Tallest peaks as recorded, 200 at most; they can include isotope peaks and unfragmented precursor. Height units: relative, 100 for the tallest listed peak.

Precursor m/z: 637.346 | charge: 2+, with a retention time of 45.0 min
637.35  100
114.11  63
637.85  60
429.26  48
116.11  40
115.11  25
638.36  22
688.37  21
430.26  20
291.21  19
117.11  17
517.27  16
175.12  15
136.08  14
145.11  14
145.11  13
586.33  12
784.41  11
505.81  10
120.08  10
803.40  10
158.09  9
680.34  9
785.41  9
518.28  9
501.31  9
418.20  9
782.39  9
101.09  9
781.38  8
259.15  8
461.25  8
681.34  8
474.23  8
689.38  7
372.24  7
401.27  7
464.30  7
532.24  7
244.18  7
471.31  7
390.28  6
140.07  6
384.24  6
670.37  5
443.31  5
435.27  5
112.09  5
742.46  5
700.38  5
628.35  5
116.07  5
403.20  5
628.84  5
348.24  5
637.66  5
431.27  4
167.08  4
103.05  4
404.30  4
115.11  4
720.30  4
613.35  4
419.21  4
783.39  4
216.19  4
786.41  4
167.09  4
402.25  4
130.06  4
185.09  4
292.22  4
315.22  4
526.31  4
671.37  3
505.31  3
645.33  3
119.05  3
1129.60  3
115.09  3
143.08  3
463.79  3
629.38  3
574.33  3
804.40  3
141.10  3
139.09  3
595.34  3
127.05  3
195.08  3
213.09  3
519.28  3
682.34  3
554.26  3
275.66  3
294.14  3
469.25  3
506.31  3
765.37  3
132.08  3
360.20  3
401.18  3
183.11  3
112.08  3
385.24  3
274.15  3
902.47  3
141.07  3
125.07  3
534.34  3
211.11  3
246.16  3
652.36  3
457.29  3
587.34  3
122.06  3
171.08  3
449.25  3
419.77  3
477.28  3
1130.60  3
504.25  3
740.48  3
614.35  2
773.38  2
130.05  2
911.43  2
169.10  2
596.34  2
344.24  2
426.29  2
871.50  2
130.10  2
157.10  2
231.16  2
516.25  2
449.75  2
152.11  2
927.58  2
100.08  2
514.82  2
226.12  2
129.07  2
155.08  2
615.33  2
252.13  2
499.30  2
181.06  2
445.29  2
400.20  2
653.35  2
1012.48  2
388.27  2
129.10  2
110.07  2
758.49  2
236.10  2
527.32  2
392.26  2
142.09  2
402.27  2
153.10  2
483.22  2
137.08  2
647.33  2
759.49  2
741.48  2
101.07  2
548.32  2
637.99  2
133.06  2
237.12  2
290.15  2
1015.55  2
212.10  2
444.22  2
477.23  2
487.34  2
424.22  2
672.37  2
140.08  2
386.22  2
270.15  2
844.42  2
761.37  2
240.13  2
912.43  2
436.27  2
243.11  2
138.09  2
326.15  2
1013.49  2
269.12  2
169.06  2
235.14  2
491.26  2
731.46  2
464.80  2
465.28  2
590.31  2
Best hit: [iTRAQ4plex]-NLVDNITGQR (fairly high, 90%)
Mods: an iTRAQ 4-plex tag on the N-terminus
Formula: C50[13C]3H92N17[15N]O18
Monoisotopic mass: 1272.6908 Da
Share of listed intensity explained: 43%
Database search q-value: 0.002
Source protein: Plectin (PLEC, Q15149)
Observed mass: 1272.677 Da
Order not fixed by the main ion series: G8-Q9
Assigned peaks: 101.07 imm(Q), 112.09 imm(R-NH3), 114.11 reporter, 115.11 reporter, 115.11 reporter, 116.11 reporter, 117.11 reporter, 158.09 y1-NH3, 175.12 y1, 231.16 a1, 259.15 b1, 344.24 a2, 360.20 y3, 372.24 b2, 443.31 a3, 444.22 y4-NH3, 461.25 y4, 471.31 b3, 574.33 y5, 586.33 b4, 587.34 b4 isotope, 628.35 p-H2O++, 628.84 p-NH3++, 637.35 p++, 637.85 p++ isotope, 638.36 p++ 2nd isotope, 670.37 y6-H2O, 671.37 y6-H2O isotope, 672.37 y6-H2O 2nd isotope, 688.37 y6, 689.38 y6 isotope, 700.38 b5, 803.40 y7, 804.40 y7 isotope, 902.47 y8, 1015.55 y9

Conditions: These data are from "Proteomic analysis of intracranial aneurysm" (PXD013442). Species sampled: Homo sapiens. The sample: material: brain vessel tissue; groups in itraq mix: control and three intracranial aneurysm subgroups (pooled). Digestion of the proteins employed trypsin. The measurements used LTQ Orbitrap as the mass spectrometer and HCD for fragmentation.